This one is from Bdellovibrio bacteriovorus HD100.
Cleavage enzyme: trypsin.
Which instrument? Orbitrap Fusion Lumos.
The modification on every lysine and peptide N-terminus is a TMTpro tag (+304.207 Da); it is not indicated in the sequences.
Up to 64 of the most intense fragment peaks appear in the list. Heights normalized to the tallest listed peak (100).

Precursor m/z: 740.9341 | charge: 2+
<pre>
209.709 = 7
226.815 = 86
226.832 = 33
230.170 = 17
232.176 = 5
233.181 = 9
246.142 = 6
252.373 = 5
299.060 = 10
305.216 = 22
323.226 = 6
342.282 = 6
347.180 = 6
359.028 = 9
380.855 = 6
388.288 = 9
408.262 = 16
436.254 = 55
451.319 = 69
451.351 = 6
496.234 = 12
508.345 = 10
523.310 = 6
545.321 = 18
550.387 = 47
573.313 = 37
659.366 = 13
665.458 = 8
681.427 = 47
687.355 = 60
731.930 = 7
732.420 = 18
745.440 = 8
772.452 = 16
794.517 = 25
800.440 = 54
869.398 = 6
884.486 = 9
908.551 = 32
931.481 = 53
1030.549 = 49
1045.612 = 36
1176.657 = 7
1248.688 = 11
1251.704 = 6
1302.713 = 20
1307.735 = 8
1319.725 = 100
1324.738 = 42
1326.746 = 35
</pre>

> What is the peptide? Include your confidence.
1. MHNLMVK, high, 99%

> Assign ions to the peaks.
cleaved tag 305.22; a1 408.26; b1 436.25; y1 451.32; int HNLM 496.23; y6 2+ 523.31; a2 545.32; y2 550.39; b2 573.31; a3 659.37; y3 681.43; b3 687.36; precursor-H2O 2+ 731.93; precursor-NH3 2+ 732.42; y4 794.52; b4 800.44; y5 908.55; b5 931.48; b6 1030.55; y6 1045.61

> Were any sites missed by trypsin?
There are none.

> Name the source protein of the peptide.
2-oxoisovalerate dehydrogenase subunit alpha (Bd0972, Q6MP90), residues 58 to 64.